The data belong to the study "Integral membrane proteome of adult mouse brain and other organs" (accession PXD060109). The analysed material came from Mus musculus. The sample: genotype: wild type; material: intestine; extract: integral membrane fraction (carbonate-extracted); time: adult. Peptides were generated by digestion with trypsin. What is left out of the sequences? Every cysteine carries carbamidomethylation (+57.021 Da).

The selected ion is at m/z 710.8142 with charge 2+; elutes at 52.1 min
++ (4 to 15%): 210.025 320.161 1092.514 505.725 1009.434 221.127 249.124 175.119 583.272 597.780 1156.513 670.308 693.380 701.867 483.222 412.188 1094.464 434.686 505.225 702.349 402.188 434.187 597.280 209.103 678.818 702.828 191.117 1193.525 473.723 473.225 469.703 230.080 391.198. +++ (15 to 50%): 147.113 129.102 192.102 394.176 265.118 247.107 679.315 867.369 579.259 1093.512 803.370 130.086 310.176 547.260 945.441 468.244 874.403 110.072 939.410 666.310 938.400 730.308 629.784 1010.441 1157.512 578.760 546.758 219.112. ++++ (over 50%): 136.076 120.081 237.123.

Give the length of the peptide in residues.
The peptide has 12 residues.

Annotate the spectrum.
136.076: Y immonium
120.081: F immonium
237.123: a2
147.113: y1
129.102: y1-H2O
394.176: b3-H2O
265.118: b2
247.107: b2-H2O
867.369: y7
803.370: y7-CH4SO
130.086: y1-NH3
310.176: y2
945.441: y9-CH4SO
468.244: y4
874.403: y8-CH4SO
110.072: H immonium
939.410: y8 isotope
666.310: y6-CH4SO
938.400: y8
730.308: y6
1010.441: y9 isotope
578.760: y10^2
546.758: y10-CH4SO^2
219.112: internal FA
320.161: internal TFA
1092.514: y10-CH4SO
1009.434: y9
221.127: internal TF-CO
249.124: internal TF
583.272: y5
1156.513: y10
483.222: b4
412.188: b3
434.686: y7^2 isotope
505.225: y9^2
402.188: y7-CH4SO^2
434.187: y7^2
209.103: internal AH
678.818: parent-CH4SO^2
191.117: internal FA-CO
473.723: y9-CH4SO^2 isotope
473.225: y9-CH4SO^2
469.703: y8^2
391.198: internal TFAA

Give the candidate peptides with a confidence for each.
YTFAAHM(+15.99)DGTYK
Conf.: 0.99

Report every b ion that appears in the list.
b2, b3 and b4.